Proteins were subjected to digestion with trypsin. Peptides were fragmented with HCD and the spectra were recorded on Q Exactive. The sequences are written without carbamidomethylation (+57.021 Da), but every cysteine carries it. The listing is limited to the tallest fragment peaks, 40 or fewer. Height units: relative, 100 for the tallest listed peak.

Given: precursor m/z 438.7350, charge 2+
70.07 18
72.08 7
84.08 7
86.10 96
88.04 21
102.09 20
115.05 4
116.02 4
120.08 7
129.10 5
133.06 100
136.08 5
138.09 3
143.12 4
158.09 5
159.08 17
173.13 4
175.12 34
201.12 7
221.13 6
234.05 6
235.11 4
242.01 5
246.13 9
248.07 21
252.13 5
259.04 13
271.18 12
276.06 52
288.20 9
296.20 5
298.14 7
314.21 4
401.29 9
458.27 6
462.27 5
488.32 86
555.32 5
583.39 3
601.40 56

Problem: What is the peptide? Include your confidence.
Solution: DCISLIR
Confidence: secure

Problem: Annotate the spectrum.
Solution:
86.10	imm(L/I)
88.04	a1+
158.09	y1-NH3+
173.13	internal IS-CO
175.12	y1+
201.12	internal IS
248.07	a2+
271.18	y2-NH3+
276.06	b2+
288.20	y2+
296.20	internal ISL-H2O
314.21	internal ISL
401.29	y3+
488.32	y4+
583.39	y5-H2O+
601.40	y5+

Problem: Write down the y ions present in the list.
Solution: y1, y2, y3, y4 and y5.